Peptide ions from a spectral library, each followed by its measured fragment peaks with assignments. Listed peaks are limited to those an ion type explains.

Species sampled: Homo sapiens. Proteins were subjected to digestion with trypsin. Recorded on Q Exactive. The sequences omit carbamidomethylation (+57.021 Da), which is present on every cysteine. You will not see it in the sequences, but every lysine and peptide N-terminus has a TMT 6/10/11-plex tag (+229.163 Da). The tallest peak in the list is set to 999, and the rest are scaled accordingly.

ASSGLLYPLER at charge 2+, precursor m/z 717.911
```
112.088 (73) [R-NH3 immonium]
136.076 (276) [Y immonium]
157.109 (30) [y1-H2O]
158.093 (73) [y1-NH3]
175.119 (618) [y1]
183.149 (203) [PL-CO internal]
211.144 (140) [PL internal]
215.140 (25) [LE-CO internal]
230.170 (600) [intact tag]
232.093 (30) [SSG internal]
233.129 (26) [YP-CO internal]
243.135 (32) [LE internal]
258.145 (34) [SGL internal]
261.124 (41) [YP internal]
273.213 (195) [a1]
287.135 (111) [y2-NH3]
301.207 (207) [b1]
304.162 (47) [y2]
340.187 (102) [PLE internal]
345.177 (53) [SSGL internal]
360.245 (47) [a2]
371.231 (25) [SGLL internal]
374.208 (18) [LYP internal]
388.240 (103) [b2]
400.219 (46) [y3-NH3]
447.275 (65) [a3]
457.260 (23) [b3-H2O]
475.271 (81) [b3]
497.272 (333) [y4-NH3]
503.252 (25) [YPLE internal]
504.297 (21) [a4]
514.298 (266) [y4]
532.293 (387) [b4]
617.382 (338) [a5]
627.368 (23) [b5-H2O]
645.377 (999) [b5]
660.335 (86) [y5-NH3]
677.362 (123) [y5]
708.905 (54) [parent-H2O++]
730.465 (133) [a6]
740.450 (18) [b6-H2O]
758.461 (913) [b6]
790.445 (104) [y6]
893.529 (166) [a7]
903.527 (61) [y7]
921.524 (418) [b7]
960.552 (114) [y8]
1047.583 (146) [y9]
1116.603 (16) [y10-H2O]
1131.667 (20) [b9]
1134.616 (285) [y10]
```
Match probability: 0.99

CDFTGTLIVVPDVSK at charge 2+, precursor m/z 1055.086
```
230.170 (999) [intact tag]
362.206 (145) [a1]
376.276 (463) [y1]
390.201 (100) [b1]
463.309 (59) [y2]
505.228 (410) [b2]
562.375 (253) [y3]
624.305 (67) [a3]
652.295 (165) [b3]
677.406 (52) [y4]
725.346 (63) [a4]
753.344 (170) [b4]
774.456 (466) [y5]
810.368 (136) [b5]
883.423 (100) [a6]
893.401 (89) [b6-H2O]
911.412 (304) [b6]
996.500 (66) [a7]
1006.487 (75) [b7-H2O]
1024.501 (243) [b7]
1137.580 (191) [b8]
1236.652 (100) [b9]
```
Match probability: 0.99